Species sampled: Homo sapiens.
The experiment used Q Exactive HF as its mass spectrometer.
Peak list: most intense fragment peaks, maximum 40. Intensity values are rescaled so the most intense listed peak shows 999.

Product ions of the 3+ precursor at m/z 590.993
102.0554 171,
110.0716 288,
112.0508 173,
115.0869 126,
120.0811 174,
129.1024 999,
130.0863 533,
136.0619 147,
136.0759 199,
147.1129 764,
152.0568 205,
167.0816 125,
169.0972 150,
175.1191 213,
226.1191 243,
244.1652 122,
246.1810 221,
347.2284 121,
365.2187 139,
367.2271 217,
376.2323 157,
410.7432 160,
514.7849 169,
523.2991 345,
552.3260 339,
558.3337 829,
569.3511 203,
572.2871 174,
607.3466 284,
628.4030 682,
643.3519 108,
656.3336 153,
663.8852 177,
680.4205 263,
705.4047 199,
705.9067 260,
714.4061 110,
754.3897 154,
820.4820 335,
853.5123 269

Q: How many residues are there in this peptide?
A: It contains 17 residues.

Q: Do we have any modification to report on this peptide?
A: Yes, this peptide carries phosphorylation on S9.

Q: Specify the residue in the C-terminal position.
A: Lysine (K)

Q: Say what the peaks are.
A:
mz,ion
129.1024,y(1)-H2O
558.3337,precursor-H3PO4+++
147.1129,y(1)
628.4030,y(6)
130.0863,y(1)-NH3
523.2991,b(11)-H3PO4++
552.3260,b(6)
820.4820,b(9)-H3PO4
607.3466,b(13)-H3PO4++
853.5123,y(8)
680.4205,b(7)
226.1191,PQ internal
246.1810,y(2)
367.2271,b(8)-H2O++
663.8852,b(14)-H3PO4++
572.2871,b(11)++
410.7432,b(9)-H3PO4++
376.2323,b(8)++
754.3897,b(15)-H2O++
656.3336,b(13)++
169.0972,PA internal
347.2284,y(3)
714.4061,b(15)-H3PO4++

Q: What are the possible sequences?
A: LGRGPAKAS[+79.9663]PQPALTVK (almost certain)

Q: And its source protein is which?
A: Uncharacterized protein C19orf47 (C19orf47, Q8N9M1), residues 298 to 314.